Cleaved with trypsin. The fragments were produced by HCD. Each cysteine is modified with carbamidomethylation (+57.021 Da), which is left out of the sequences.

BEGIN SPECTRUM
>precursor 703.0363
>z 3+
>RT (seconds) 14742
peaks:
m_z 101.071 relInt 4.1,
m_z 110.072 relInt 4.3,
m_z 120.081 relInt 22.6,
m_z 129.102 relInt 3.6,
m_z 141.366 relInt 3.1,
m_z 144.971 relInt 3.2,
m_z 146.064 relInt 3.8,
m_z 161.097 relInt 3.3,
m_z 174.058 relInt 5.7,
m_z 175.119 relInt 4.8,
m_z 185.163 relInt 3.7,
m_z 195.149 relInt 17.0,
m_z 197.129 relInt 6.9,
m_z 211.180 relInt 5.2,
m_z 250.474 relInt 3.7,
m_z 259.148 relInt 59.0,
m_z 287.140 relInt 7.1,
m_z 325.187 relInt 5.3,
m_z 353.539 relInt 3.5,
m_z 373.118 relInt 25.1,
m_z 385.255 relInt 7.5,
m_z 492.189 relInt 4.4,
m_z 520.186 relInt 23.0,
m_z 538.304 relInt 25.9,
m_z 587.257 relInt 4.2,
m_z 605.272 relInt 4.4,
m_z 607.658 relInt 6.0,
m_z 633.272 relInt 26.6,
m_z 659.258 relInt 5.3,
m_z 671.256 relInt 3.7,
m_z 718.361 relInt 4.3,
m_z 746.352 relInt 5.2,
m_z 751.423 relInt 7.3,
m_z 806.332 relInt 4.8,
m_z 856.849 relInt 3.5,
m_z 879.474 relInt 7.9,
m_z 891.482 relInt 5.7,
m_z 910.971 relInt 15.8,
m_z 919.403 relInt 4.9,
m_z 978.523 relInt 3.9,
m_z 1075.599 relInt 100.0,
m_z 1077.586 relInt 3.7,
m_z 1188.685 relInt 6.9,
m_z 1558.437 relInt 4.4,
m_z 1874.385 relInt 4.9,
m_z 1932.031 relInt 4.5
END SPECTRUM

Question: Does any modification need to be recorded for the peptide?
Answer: Yes, report acetylation on the N-terminus.

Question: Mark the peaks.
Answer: {"175.12": "y1 +R", "385.26": "y3 +PI", "751.42": "y6 +TQH", "879.47": "y7 +Q", "1075.60": "y9 +PV", "538.30": "y9(2+)", "1188.69": "y10 +I", "910.97": "y15(2+)", "607.66": "y15(3+)", "174.06": "b1 +[+42.0106]-M", "287.14": "b2 +I", "659.26": "b5 +PCD", "919.40": "b7 +FL", "146.06": "a1", "259.15": "a2", "197.13": "internal PV", "325.19": "internal PVQ", "373.12": "internal PCD", "520.19": "internal PCDF", "633.27": "internal PCDFL", "746.35": "internal PCDFLI", "101.07": "imm. Q", "110.07": "imm. H", "120.08": "imm. F"}

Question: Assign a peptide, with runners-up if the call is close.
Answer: [+42.0106]-MIPCDFLIPVQTQHPIR
Conf.: 99%